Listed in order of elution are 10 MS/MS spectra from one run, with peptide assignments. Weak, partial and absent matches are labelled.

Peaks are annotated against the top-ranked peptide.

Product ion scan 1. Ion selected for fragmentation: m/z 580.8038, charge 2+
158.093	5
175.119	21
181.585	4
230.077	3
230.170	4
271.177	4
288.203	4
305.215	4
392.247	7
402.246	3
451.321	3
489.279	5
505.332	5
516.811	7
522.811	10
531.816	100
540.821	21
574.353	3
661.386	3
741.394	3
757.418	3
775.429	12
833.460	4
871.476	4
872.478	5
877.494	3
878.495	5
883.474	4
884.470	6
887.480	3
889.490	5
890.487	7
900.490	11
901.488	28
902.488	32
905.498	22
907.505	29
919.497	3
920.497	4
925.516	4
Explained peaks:
  175.119 y1 +R
  288.203 y2 +L
  402.246 y3 +N
  489.279 y4 +S
  392.247 b1 +(+304.21)-S
  505.332 b2 +I
  158.093 y1-17
  271.177 y2-17
  574.353 b3-98
  661.386 b4-98
  775.429 b5-98
  531.816 precursor-98^2
  305.215 tag ion
Peptide call: (+304.21)-SIS(+79.97)SNLR (firm)
Elemental formula: C39[13C]7H83N12[15N]2O18P | Matched intensity: 43%

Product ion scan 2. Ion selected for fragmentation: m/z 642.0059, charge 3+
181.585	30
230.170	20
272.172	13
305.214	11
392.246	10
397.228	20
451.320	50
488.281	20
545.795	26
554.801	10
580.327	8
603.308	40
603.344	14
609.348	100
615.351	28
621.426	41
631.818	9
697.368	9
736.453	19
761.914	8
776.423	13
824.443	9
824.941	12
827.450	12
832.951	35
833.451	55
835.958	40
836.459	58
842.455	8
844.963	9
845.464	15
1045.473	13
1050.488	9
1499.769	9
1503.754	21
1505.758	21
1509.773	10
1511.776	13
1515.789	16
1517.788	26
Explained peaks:
  451.320 y1 +K(+304.21)
  621.426 y3 +GI
  736.453 y4 +D
  392.246 b1 +(+304.21)-S
  580.327 b3 +TS
  397.228 b5^2 +GR
  776.423 b5-17
  488.281 b7-98^2
  545.795 b8-98^2
  603.308 b9-98^2
  631.818 b10-98^2
  609.348 precursor-98^3
  305.214 tag ion
Peptide call: (+304.21)-STSGRLS(+79.97)DDGIK(+304.21) (firm)
Elemental formula: C65[13C]14H137N18[15N]4O30P | Matched intensity: 41%

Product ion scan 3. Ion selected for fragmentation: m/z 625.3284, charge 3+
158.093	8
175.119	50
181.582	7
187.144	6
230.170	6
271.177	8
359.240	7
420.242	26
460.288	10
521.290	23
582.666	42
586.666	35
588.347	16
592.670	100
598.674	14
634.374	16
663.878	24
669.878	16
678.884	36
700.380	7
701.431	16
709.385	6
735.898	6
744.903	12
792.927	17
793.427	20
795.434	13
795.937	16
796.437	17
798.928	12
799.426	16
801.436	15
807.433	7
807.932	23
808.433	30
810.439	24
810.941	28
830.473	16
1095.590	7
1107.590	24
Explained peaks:
  175.119 y1 +R
  359.240 y3 +AI
  460.288 y4 +T
  588.347 y5 +Q
  701.431 y6 +I
  830.473 y7 +E
  420.242 b1 +(+304.21)-D
  521.290 b2 +T
  634.374 b3 +L
  158.093 y1-17
  271.177 y2-17
  678.884 y12-98^2
  709.385 b10-98^2
  744.903 b11-98^2
  592.670 precursor-98^3
Peptide call: (+304.21)-DTLSS(+79.97)REIQTAIR (tentative); alternatively (+304.21)-DTLS(+79.97)SREIQTAIR (tentative)

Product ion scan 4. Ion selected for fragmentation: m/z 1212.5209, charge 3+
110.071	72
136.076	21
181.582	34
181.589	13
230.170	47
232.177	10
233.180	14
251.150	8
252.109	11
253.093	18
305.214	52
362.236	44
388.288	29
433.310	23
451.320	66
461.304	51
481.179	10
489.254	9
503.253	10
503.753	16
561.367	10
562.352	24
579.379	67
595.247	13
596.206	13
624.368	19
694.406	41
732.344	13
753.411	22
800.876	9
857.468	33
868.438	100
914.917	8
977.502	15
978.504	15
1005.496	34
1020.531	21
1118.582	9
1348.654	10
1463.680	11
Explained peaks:
  451.320 y1 +K(+304.21)
  579.379 y2 +Q
  694.406 y3 +D
  857.468 y4 +Y
  1020.531 y5 +Y
  362.236 b1 +(+304.21)-G
  461.304 b2 +V
  624.368 b3 +Y
  753.411 b4 +E
  868.438 b5 +D
  1005.496 b6 +H
  503.253 b6^2
  1118.582 b7 +L
  561.367 y2-18
  562.352 y2-17
  433.310 a2
  977.502 a6
  251.150 internal HL
  252.109 internal HN
  253.093 internal DH
  481.179 internal DHNN
  110.071 H immonium
  136.076 Y immonium
  305.214 tag ion
  978.504 a6 M+1
Peptide call: (+304.21)-GVYEDHLNDDHNNDDS(+79.97)NNYYYDQK(+304.21) (fair); alternatively (+304.21)-GVYEDHLNDDHNNDDSNNY(+79.97)YYDQK(+304.21) (speculative)

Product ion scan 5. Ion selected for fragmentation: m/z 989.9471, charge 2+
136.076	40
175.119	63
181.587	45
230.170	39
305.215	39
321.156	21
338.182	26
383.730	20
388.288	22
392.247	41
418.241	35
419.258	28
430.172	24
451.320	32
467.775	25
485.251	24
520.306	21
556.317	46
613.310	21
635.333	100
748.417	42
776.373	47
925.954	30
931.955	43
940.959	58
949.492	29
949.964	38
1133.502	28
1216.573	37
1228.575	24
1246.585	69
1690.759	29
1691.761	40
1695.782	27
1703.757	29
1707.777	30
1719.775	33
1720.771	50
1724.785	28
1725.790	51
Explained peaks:
  175.119 y1 +R
  338.182 y2 +Y
  485.251 y3 +F
  613.310 y4 +Q
  776.373 y5 +Y
  392.247 b1 +(+304.21)-S
  520.306 b2 +Q
  635.333 b3 +D
  748.417 b4 +L
  949.492 b6 +SN
  321.156 y2-17
  1133.502 y9-98
  1246.585 y10-98
  940.959 precursor-98^2
  136.076 Y immonium
  305.215 tag ion
Peptide call: (+304.21)-SQDLSNSS(+79.97)YQFYR (fair); alternatively (+304.21)-SQDLSNS(+79.97)SYQFYR (speculative)

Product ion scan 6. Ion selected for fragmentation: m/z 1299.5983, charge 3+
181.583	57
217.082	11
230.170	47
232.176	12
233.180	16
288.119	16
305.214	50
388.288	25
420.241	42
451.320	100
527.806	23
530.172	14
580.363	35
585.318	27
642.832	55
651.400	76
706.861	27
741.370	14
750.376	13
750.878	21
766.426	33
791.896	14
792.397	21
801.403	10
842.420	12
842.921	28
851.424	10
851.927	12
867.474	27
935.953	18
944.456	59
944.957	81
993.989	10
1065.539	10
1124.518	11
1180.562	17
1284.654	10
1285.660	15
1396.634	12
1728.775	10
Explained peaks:
  451.320 y1 +K(+304.21)
  580.363 y2 +E
  651.400 y3 +A
  766.426 y4 +D
  867.474 y5 +T
  420.241 b1 +(+304.21)-D
  527.806 b4^2 +K(+304.21)SD
  585.318 b5^2 +D
  1284.654 b6 +D
  642.832 b6^2
  706.861 b7^2 +Q
  750.376 b8^2 +S
  851.424 b10^2 +TT
  944.456 b12^2 +AD
  993.989 b13^2 +V
  1065.539 y7-98
  1180.562 y8-98
  1396.634 y10-98
  741.370 b8-18^2
  791.896 b9-18^2
  842.420 b10-18^2
  217.082 internal TD
  288.119 internal TAD
  305.214 tag ion
  750.878 b8^2 M+1
  792.397 b9-18^2 M+1
  851.927 b10^2 M+1
  944.957 b12^2 M+1
  1285.660 b6 M+1
Peptide call: (+304.21)-DK(+304.21)SDDDQSTTADVLSTDTDDS(+79.97)ETDAEK(+304.21) (firm)
Elemental formula: C136[13C]21H254N33[15N]6O72P | Matched intensity: 78%

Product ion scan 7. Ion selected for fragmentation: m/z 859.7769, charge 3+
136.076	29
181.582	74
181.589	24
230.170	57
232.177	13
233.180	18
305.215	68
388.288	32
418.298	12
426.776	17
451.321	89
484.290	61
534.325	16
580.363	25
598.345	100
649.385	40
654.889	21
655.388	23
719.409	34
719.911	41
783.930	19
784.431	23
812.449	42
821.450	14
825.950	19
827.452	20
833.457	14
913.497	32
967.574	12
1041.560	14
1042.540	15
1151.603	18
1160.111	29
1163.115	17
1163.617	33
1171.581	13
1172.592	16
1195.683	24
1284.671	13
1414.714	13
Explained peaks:
  451.321 y1 +K(+304.21)
  580.363 y2 +E
  426.776 b2^2 +(+304.21)-K(+304.21)D
  967.574 b3 +D
  484.290 b3^2
  1195.683 b5 +VE
  598.345 b5^2
  654.889 b6^2 +I
  719.409 b7^2 +E
  783.930 b8^2 +E
  649.385 y3-98
  812.449 y4-98
  913.497 y5-98
  1042.540 y6-98
  1171.581 y7-98
  1284.671 y8-98
  136.076 Y immonium
  305.215 tag ion
  655.388 b6^2 M+1
  719.911 b7^2 M+1
  784.431 b8^2 M+1
  1172.592 y7-98 M+1
Peptide call: (+304.21)-K(+304.21)DDVEIEETYS(+79.97)EK(+304.21) (firm)
Elemental formula: C91[13C]21H181N18[15N]6O41P | Matched intensity: 63%

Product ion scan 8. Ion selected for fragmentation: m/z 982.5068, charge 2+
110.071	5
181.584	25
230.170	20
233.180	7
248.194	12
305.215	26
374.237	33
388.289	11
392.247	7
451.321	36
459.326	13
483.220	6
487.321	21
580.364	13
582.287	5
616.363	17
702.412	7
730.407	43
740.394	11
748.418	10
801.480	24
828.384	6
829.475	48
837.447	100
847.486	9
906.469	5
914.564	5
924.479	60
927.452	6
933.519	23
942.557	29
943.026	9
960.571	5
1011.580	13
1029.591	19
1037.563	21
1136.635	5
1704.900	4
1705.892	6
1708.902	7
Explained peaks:
  451.321 y1 +K(+304.21)
  580.364 y2 +E
  740.394 y3 +C(+57.02)
  837.447 y4 +P
  924.479 y5 +S
  1037.563 y6 +I
  1136.635 y7 +V
  828.384 b4
  927.452 b5 +V
  906.469 y5-18
  487.321 b2-98
  616.363 b3-98
  730.407 b4-98
  829.475 b5-98
  942.557 b6-98
  1029.591 b7-98
  933.519 precursor-98^2
  305.215 tag ion
Peptide call: (+304.21)-S(+79.97)IENVISPC(+57.02)EK(+304.21) (firm)
Elemental formula: C69[13C]14H141N16[15N]4O29PS | Matched intensity: 67%

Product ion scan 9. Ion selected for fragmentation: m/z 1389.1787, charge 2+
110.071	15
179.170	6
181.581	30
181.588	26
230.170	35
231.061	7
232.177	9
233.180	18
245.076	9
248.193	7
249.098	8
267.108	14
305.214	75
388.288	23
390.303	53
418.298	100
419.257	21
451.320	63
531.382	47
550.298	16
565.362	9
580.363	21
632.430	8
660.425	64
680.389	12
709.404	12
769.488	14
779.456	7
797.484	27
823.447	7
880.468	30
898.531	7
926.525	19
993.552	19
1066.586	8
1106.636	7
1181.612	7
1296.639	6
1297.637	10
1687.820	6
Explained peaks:
  451.320 y1 +K(+304.21)
  580.363 y2 +E
  709.404 y3 +E
  823.447 y4 +N
  880.468 y5 +G
  993.552 y6 +L
  1106.636 y7 +I
  418.298 b1 +(+304.21)-I
  531.382 b2 +I
  660.425 b3 +E
  797.484 b4 +H
  926.525 b5 +E
  1066.586 b7-98
  1181.612 b8-98
  1296.639 b9-98
  390.303 a1
  632.430 a3
  769.488 a4
  898.531 a5
  231.061 internal DD
  249.098 internal EH-18
  267.108 internal EH
  110.071 H immonium
  305.214 tag ion
Peptide call: (+304.21)-IIEHEGT(+79.97)DDNYILGNEEK(+304.21) (good); alternatively (+304.21)-IIEHEGTDDNY(+79.97)ILGNEEK(+304.21) (speculative)
Elemental formula: C105[13C]14H188N25[15N]4O44P | Matched intensity: 72%

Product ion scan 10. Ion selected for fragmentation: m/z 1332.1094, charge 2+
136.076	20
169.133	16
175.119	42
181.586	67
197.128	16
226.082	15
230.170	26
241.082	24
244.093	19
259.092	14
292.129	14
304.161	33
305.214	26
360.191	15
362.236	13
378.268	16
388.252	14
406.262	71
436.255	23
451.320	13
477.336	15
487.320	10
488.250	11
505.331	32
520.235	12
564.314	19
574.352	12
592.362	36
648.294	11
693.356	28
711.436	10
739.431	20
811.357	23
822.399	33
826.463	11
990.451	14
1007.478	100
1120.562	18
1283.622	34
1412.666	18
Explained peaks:
  175.119 y1 +R
  304.161 y2 +E
  520.235 y4 +SE
  648.294 y5 +Q
  811.357 y6 +Y
  1007.478 y8 +PV
  1120.562 y9 +I
  1283.622 y10 +Y
  1412.666 y11 +E
  406.262 b1 +(+304.21)-T
  505.331 b2 +V
  592.362 b3 +S
  739.431 b4 +F
  826.463 b5 +S
  990.451 y8-17
  487.320 b2-18
  574.352 b3-18
  378.268 a1
  477.336 a2
  711.436 a4
  169.133 internal PV-28
  197.128 internal PV
  241.082 internal EE-18
  259.092 internal EE
  292.129 internal YQ
  360.191 internal PVY
  488.250 internal PVYQ
  136.076 Y immonium
  305.214 tag ion
Peptide call: (+304.21)-TVSFSS(+79.97)EEEYIPVYQSEER (firm)
Elemental formula: C108[13C]7H173N24[15N]2O44P | Matched intensity: 72%

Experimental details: The sample was obtained from Plasmodium falciparum 3D7. Protease used: trypsin. Mass spectrometer Orbitrap Eclipse, fragmentation HCD.